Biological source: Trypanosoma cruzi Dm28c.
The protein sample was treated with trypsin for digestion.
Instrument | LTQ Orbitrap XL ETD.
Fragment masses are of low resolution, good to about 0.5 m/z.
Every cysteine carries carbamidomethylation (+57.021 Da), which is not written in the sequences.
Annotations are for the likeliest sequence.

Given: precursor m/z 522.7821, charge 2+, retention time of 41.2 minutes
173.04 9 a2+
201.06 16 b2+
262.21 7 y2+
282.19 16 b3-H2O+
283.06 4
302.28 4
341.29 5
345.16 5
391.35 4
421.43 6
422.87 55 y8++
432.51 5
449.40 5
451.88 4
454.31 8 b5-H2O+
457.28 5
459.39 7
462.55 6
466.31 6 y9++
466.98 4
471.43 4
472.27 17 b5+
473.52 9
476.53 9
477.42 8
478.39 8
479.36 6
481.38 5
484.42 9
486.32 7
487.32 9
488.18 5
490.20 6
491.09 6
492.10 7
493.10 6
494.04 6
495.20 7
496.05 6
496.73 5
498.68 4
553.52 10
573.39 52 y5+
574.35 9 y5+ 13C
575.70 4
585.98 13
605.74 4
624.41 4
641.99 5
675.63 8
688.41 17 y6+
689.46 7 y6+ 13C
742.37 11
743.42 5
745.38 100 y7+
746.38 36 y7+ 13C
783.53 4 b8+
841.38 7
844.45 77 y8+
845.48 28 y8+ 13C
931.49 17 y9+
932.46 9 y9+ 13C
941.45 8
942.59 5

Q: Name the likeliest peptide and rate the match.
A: {"LSVGDPTLDK": 0.99}